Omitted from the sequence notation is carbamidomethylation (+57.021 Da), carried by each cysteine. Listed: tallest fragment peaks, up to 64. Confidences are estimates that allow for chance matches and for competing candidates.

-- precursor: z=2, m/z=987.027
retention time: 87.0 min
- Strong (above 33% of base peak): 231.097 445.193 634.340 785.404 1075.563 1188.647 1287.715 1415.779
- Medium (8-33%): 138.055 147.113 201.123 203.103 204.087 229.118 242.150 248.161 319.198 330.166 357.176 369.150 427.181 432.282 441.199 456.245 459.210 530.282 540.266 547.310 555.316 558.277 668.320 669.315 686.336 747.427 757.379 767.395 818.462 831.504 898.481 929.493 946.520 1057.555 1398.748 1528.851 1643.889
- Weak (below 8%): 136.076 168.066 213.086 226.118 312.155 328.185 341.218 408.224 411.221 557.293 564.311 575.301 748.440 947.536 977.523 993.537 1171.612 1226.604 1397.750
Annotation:
- y1 +K, 147.113
- y2 +T, 248.161
- y3 +A, 319.198
- y4 +I, 432.282
- y5 +D, 547.310
- y6 +S, 634.340
- y7 +L, 747.427
- y8 +A, 818.462
- y9 +Q, 946.520
- y10 +E, 1075.563
- y11 +I, 1188.647
- y12 +V, 1287.715
- y13 +Q, 1415.779
- y14 +L, 1528.851
- y15 +D, 1643.889
- b2 +TE, 231.097
- b3 +V, 330.166
- b4 +D, 445.193
- b5 +L, 558.277
- b6 +Q, 686.336
- b7 +V, 785.404
- b8 +I, 898.481
- y5-NH3, 530.282
- y9-NH3, 929.493
- y10-H2O, 1057.555
- y11-NH3, 1171.612
- y13-NH3, 1398.748
- b2-H2O, 213.086
- b3-H2O, 312.155
- b4-H2O, 427.181
- b5-H2O, 540.266
- b6-H2O, 668.320
- b6-NH3, 669.315
- b7-H2O, 767.395
- a2, 203.103
- internal LS, 201.123
- internal EV, 229.118
- internal LQ, 242.150
- internal VDL, 328.185
- internal LQV, 341.218
- internal DLQ, 357.176
- internal VDLQ, 456.245
Leading candidate: TEVDLQVIEQALSDIATK
Estimated confidence: high
Modifications: none
Share of listed intensity explained: 84%
Cleavages seen: 16 of 17
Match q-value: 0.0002
Neutral mass: 1972.039 Da
Order not fixed by the main ion series: T1-E2

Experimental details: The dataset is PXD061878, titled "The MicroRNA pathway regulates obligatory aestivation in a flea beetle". The sample was sourced from Psylliodes chrysocephalus. Experimental condition: material: whole body, adult females (pool of 4). Proteolysis: trypsin. Run on Q Exactive, fragmented with HCD.